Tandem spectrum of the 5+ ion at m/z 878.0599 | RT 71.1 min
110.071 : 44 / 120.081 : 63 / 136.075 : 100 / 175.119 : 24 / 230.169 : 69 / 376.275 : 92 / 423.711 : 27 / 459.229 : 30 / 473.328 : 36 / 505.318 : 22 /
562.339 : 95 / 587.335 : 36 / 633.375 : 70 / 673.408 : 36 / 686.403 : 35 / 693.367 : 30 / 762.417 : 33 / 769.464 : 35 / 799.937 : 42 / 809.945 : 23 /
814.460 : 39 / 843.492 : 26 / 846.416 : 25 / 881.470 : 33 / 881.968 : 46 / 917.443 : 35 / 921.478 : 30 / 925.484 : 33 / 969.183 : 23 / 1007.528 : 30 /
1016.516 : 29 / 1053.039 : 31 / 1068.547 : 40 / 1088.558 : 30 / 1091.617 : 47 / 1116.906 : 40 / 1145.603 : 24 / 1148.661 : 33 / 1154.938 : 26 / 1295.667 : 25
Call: [TMT6plex]-VLVSLSAAGRDEGNYLDDALMK[TMT6plex]QDAQELYEAGEK[TMT6plex], 0.90
Elemental formula: C182[13C]12H312N45[15N]3O64S
Monoisotopic mass: 4385.2669 Da
Error: -0.9 ppm
Bonds covered: 14 of 33
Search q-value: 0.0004
Protein: Annexin A4 (Anxa4, P97429)
Protein positions: 151-184
Neutral mass: 4385.263 Da
Order not shown by the fragments: V1-N14, L16-D18, L20-Q23, Q26-E27
Peak annotations: 136.075 imm(Y), 562.339 y(3), 376.275 y(1), 633.375 y(4), 230.169 tag ion, 881.968 b(15)++ iso1, 799.937 b(14)++, 1116.906 b(27)+++, 762.417 y(5), 925.484 y(6), 881.470 b(15)++, 1053.039 b(18)++, 1007.528 b(24)+++, 1088.558 b(19)++, 1295.667 y(9), 969.183 b(23)+++, 505.318 y(2)

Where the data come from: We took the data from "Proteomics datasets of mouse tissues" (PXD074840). Source species: Mus musculus. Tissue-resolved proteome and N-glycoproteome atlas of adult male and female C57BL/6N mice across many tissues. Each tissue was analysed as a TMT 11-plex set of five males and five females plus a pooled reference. Sample conditions: strain: C57BL/6N; sex: male and female mixed in TMT set. Digest: trypsin. The instrument in this experiment was Orbitrap Exploris 240; ions were fragmented by HCD.